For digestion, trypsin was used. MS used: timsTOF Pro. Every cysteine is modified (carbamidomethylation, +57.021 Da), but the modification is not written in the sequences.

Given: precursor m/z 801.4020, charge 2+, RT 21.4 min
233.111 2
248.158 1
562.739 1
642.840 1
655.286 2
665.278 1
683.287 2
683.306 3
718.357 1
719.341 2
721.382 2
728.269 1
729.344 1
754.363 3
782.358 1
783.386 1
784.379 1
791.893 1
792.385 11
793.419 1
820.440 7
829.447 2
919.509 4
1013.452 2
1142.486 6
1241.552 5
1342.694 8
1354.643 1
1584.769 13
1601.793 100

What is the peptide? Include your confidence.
{"CVATNHVGSSEVLTK": "99%"}

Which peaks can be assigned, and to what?
y2 = 248.158, b11-H2O++ = 562.739, b6-H2O = 665.278, b6 = 683.287, b14-H2O++ = 719.341, y14++ = 721.382, a7 = 754.363, b7 = 782.358, prec-H2O++ = 792.385, y8 = 820.440, y9 = 919.509, b10 = 1013.452, b11 = 1142.486, b12 = 1241.552, y13 = 1342.694, b13 = 1354.643, prec = 1601.793

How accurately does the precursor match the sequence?
Theory gives m/z 801.4012; the error is then +1.0 ppm.

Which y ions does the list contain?
y2, y8, y9, y13 and y14.

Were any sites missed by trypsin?
Count: 0.

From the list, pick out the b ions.
b6, b7, b10, b11, b12 and b13.